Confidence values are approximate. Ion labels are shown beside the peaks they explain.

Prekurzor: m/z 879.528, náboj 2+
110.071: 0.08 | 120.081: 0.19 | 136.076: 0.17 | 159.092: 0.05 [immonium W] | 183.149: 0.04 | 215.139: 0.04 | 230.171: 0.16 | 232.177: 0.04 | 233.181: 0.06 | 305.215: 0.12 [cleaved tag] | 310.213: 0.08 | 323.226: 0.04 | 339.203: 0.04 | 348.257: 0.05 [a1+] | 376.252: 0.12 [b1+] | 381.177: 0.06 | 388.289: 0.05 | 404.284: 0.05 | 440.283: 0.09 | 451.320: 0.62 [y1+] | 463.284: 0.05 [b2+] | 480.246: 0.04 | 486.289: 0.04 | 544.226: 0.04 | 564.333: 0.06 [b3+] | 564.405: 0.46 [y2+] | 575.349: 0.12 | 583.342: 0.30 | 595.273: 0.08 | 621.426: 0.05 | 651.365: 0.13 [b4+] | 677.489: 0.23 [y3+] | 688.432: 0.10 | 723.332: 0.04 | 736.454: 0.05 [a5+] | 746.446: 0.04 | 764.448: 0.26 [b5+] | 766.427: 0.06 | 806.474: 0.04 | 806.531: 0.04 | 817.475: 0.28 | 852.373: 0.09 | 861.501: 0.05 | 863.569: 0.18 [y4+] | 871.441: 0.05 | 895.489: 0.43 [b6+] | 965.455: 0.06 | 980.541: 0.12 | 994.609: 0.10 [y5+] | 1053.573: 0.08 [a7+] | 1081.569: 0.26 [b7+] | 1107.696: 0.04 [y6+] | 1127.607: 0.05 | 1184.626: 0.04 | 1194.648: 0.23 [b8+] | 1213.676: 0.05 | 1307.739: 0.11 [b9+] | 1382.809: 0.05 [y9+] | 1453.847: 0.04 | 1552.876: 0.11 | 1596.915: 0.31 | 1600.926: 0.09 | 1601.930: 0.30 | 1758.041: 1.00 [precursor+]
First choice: [TMTpro]-ASTSLMWLLK[TMTpro]
Estimated confidence: 0.99
Explained intensity: 55%
Cleavages seen: 9 of 9
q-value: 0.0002
Source protein: Adenylate cyclase type 2 (Adcy2, P26769)

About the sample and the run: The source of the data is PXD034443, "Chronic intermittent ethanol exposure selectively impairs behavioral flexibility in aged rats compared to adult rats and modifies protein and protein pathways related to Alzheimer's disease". Sample from Rattus norvegicus. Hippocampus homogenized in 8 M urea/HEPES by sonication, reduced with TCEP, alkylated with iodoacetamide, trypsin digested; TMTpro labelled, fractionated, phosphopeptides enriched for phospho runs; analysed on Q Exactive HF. Sample details: material: hippocampus; time: young adult (8 weeks old at start); tmt mix: ethanol gavage and water gavage rats; fraction: 2. Digestion of the proteins employed trypsin. The mass spectrometer used for acquisition was Q Exactive HF.